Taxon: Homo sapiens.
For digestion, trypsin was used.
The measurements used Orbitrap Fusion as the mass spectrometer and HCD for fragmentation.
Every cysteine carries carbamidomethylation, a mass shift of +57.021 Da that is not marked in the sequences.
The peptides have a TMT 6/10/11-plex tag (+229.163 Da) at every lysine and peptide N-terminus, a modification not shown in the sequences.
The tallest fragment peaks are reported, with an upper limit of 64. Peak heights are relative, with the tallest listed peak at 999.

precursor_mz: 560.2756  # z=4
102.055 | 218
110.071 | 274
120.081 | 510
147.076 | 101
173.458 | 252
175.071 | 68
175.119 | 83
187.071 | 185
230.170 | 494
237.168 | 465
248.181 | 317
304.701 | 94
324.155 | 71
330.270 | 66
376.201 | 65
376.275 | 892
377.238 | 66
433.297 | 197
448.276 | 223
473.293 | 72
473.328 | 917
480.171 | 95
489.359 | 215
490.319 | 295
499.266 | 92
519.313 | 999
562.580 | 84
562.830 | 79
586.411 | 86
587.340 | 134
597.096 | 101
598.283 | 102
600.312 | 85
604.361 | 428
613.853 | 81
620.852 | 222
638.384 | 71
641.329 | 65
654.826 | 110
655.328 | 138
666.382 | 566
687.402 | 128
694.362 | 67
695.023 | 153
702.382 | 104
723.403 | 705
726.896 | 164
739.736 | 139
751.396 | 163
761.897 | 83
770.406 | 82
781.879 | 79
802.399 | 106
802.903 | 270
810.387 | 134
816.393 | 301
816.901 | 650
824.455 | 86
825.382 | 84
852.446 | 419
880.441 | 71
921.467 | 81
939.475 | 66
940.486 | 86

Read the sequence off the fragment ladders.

The precursor appears at m/z 560.2756 with charge 4+; its neutral mass is 2237.073 Da.

Starting from water plus a proton (19.018), the y series reads from the C-terminus:
y1 376.275: +357.257 = K(+229.16)
y2 490.319: +114.044 = N
y3 604.361: +114.042 = N
y4 751.396: +147.035 = M(+15.99)
y5 880.441: +129.045 = E
End of the y ladder to MH+: 1357.64 = a stretch of undetermined residues

Beginning at a proton (1.007), read the b ions from the N-terminus:
b1 377.238: +376.231 = F with the terminal +229.16
b2 448.276: +71.038 = A
b3 519.313: +71.037 = A
b4 666.382: +147.069 = F
b5 723.403: +57.021 = G
b6 852.446: +129.043 = E
b7 939.475: +87.029 = S

Joining the ladders at b 939.475 and y 880.441: 419.17 = a stretch of undetermined residues

Together the steps give FAAFGES{419.17}EM(ox)NNK, with each open stretch written as its mass.

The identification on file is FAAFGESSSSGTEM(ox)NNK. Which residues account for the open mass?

419.17: SSSGT, 419.165 by calculation
Peptide mass: 2237.068 Da (calculated).

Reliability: 99%
Annotated peaks:
- 102.055: Imm-E
- 120.081: Imm-F
- 147.076: int. SS-28
- 175.071: int. SS
- 187.071: int. GE
- 230.170: intact tag
- 376.201: y4^2
- 376.275: y1
- 377.238: b1
- 448.276: b2
- 473.293: y2-17
- 490.319: y2
- 519.313: b3
- 587.340: y3-17
- 604.361: y3
- 638.384: a4
- 666.382: b4
- 687.402: y4-64
- 723.403: b5
- 751.396: y4
- 824.455: a6
- 852.446: b6
- 880.441: y5
- 921.467: b7-18
- 939.475: b7